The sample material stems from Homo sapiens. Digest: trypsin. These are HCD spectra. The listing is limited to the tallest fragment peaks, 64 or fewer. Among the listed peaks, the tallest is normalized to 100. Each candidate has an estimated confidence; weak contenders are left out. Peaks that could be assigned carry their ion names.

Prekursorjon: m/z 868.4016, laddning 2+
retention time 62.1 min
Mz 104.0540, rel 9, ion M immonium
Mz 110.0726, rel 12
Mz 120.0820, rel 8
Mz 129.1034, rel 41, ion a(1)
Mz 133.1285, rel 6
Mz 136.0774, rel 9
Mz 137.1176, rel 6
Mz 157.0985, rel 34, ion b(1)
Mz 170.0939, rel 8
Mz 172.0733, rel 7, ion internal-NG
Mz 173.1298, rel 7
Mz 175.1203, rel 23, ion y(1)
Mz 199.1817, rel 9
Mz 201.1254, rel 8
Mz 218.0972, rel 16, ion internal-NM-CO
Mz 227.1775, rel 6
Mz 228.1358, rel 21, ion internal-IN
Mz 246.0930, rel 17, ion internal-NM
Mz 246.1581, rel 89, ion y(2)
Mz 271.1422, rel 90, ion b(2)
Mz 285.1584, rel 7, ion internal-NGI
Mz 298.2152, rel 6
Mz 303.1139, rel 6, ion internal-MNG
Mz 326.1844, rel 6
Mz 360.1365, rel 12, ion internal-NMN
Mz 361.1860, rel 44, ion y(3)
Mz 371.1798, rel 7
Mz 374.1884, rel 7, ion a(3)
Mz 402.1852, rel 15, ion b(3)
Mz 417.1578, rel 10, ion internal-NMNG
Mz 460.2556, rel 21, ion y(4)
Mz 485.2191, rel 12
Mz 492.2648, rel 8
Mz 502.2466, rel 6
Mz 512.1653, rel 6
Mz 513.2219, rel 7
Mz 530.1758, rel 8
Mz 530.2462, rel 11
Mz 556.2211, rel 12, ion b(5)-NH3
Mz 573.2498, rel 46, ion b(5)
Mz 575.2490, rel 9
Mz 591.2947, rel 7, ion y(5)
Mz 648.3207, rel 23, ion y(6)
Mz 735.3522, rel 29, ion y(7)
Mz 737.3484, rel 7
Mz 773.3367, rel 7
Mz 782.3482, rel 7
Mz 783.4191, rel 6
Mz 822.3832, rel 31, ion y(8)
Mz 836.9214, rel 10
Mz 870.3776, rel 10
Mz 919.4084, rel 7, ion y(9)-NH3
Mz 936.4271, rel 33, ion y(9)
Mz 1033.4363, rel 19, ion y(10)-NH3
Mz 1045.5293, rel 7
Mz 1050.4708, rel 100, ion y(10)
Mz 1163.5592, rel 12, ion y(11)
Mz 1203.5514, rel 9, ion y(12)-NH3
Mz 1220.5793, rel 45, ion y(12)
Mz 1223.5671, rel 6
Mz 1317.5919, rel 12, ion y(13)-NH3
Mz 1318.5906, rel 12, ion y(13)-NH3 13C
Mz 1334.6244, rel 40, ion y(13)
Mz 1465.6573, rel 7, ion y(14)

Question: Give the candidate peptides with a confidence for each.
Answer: [Carbamyl]-INMNGINNSSGMVDAR, firm

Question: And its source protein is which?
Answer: Ubiquitin-conjugating enzyme E2 variant 2 (UBE2V2, Q15819), residues 86 to 101.

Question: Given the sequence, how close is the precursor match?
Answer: Expected m/z 868.3962; deviation +6.3 ppm.

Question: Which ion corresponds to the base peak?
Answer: The peak at m/z 1050.4708 comes from y(10), that is, the last 10 residues (NNSSGMVDAR), charge 1+.